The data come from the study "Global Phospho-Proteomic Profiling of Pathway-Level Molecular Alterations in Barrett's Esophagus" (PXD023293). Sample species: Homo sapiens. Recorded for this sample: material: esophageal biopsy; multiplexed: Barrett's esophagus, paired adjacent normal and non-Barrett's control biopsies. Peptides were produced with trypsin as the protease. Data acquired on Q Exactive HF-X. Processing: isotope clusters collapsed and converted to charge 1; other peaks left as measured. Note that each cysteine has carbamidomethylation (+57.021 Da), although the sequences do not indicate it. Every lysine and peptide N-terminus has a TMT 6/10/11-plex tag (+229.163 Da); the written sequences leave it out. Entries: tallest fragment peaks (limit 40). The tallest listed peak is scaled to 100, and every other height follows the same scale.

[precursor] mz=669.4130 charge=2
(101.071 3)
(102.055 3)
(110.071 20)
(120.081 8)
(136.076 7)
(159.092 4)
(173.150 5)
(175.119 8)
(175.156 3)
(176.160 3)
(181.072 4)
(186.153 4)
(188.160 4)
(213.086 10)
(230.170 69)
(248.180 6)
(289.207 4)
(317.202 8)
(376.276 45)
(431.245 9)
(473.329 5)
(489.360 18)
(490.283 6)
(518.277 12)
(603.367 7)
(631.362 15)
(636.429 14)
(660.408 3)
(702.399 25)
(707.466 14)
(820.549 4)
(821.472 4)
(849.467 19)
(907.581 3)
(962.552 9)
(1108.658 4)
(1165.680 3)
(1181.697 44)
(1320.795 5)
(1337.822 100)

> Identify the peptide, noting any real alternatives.
SNSLAFIK
Match confidence: confident, 99%

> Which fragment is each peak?
120.081 imm F, 230.170 cleaved tag, 289.207 a1, 317.202 b1, 376.276 y1, 431.245 b2, 489.360 y2, 490.283 a3, 518.277 b3, 603.367 a4, 631.362 b4, 636.429 y3, 660.408 precursor-H2O²⁺, 702.399 b5, 707.466 y4, 820.549 y5, 821.472 a6, 849.467 b6, 907.581 y6, 962.552 b7, 1337.822 precursor

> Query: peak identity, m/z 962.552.
For m/z 962.552, the assignment is b7: the first 7 residues (SNSLAFI), charge 1+.

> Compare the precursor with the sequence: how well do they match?
Calc. m/z 669.4133, error -0.4 ppm.

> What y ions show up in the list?
y1, y2, y3, y4, y5 and y6.